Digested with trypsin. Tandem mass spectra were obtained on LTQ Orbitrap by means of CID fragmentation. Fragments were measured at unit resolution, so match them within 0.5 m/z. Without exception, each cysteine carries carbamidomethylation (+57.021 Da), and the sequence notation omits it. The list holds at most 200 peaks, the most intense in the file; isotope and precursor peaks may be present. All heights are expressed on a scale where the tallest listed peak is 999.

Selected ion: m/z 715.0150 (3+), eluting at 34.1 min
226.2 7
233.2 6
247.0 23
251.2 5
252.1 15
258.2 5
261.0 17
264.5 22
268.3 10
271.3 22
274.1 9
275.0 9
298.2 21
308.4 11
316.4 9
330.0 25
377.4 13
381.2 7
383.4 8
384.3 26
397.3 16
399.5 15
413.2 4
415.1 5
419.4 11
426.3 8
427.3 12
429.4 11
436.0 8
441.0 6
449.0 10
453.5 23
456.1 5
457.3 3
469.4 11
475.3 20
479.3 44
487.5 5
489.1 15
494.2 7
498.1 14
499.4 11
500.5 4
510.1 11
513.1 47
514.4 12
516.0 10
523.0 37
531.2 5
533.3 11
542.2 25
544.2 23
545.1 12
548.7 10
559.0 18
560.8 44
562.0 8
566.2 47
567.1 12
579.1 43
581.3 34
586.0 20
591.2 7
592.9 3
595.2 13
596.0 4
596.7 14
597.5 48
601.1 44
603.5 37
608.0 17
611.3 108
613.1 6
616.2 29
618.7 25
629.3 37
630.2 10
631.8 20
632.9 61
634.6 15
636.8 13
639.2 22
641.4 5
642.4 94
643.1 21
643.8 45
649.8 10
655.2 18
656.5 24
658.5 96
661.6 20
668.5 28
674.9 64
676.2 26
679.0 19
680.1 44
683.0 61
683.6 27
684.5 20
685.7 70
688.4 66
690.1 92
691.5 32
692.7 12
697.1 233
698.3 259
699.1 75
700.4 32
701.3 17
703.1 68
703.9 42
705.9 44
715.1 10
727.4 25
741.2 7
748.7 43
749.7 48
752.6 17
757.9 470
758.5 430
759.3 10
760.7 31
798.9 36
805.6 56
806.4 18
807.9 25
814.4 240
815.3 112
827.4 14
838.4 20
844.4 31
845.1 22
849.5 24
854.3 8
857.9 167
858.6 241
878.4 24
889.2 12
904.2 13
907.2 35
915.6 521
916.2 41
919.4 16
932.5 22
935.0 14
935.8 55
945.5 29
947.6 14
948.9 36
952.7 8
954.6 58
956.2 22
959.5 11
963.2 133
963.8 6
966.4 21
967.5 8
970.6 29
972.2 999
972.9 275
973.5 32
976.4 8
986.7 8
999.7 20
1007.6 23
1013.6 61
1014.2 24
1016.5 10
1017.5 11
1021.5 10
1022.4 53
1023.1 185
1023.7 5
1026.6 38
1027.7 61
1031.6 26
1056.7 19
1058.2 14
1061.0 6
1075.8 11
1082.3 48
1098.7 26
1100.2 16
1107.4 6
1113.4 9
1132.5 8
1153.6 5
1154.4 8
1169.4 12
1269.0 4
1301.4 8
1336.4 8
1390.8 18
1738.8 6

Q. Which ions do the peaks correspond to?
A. 656.5 [y5]; 844.4 [y7]; 945.5 [y8]; 658.5 [y11^2]; 757.9 [y13^2]; 814.4 [y14^2]; 857.9 [y15^2]; 915.6 [y16^2]; 972.2 [y17^2]; 629.3 [b6]; 698.3 [y12-H2O^2]; 963.2 [y17-H2O^2]; 611.3 [b6-H2O]; 630.2 [b6 M+1]

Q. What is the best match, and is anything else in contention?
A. VTLDSITPYAHTGMTTFCK (99%)

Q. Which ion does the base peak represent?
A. That peak, m/z 972.2, is y17^2: the last 17 residues (LDSITPYAHTGMTTFCK), charge 2+.